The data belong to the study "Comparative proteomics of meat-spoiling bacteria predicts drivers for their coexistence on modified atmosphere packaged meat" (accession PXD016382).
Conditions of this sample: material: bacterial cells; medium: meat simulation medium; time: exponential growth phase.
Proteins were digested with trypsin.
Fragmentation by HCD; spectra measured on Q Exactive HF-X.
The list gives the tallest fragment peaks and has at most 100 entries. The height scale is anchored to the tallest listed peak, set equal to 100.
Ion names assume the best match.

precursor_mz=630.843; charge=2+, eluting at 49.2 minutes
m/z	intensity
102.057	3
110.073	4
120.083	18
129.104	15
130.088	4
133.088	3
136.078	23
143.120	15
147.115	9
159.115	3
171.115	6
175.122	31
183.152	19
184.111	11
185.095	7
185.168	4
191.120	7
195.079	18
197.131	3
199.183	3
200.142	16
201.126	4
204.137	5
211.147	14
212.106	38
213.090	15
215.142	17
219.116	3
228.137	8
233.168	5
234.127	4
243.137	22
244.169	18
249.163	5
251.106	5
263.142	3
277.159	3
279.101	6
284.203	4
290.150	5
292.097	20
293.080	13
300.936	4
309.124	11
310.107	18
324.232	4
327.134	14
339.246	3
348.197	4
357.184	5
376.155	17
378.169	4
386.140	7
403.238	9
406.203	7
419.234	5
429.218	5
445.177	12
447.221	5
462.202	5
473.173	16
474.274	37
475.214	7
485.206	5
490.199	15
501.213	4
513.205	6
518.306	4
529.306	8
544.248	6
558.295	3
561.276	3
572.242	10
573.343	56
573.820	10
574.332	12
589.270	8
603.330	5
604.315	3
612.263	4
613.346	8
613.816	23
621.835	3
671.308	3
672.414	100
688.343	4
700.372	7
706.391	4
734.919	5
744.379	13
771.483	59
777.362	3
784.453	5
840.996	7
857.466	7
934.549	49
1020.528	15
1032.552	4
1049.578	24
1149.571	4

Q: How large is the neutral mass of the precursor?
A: Take the m/z, subtract 1.00728, multiply what remains by 2, and you get 1259.671 Da.

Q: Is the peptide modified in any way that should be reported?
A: No reportable modification.

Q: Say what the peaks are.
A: 175.122 y1, 290.150 y2, 403.238 y3, 474.274 y4, 573.343 y5, 672.414 y6, 771.483 y7, 934.549 y8, 1049.578 y9, 573.820 y10²⁺, 212.106 b2, 327.134 b3, 490.199 b4, 589.270 b5, 688.343 b6, 1032.552 y9-NH3, 195.079 b2-NH3, 309.124 b3-H2O, 310.107 b3-NH3, 473.173 b4-NH3, 572.242 b5-NH3, 671.308 b6-NH3, 184.111 a2, 462.202 a4, 561.276 a5, 621.835 parent-H2O²⁺, 143.120 internal-VA-CO, 171.115 internal-VA, 185.095 internal-PD-CO, 213.090 internal-PD, 251.106 internal-DY-CO, 263.142 internal-YV, 279.101 internal-DY, 284.203 internal-VAL, 376.155 internal-PDY, 378.169 internal-DYV, 136.078 imm. Y

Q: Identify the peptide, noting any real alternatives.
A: NPDYVVVALDR, 99%
Likely interfering peptide: IEYLWQADPK (2+, m/z 631.83): 147.115 y1, 243.137 b2, 244.169 y2, 406.203 b3, 558.295 y5, 744.379 y6, 857.466 y7, 1020.528 y8, 1149.571 y9